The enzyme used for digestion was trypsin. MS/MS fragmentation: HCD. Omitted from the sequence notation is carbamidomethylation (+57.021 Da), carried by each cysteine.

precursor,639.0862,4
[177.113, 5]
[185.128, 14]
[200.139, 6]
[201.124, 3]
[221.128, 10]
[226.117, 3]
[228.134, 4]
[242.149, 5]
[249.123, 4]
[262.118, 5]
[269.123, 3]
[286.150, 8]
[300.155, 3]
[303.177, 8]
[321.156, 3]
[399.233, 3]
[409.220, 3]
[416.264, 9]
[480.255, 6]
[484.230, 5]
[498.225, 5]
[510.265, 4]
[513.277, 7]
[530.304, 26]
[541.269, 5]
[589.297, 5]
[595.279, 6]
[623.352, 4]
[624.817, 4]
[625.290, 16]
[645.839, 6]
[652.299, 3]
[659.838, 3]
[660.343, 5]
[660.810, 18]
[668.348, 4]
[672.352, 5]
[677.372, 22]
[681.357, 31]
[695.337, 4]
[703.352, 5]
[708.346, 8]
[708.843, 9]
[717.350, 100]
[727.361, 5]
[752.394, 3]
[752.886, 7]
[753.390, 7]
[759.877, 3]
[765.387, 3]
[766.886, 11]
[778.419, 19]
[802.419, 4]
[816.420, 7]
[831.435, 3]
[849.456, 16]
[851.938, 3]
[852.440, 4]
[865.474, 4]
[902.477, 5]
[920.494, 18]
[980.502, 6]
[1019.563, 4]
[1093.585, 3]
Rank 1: no confident match
Neutral mass: 2552.316 Da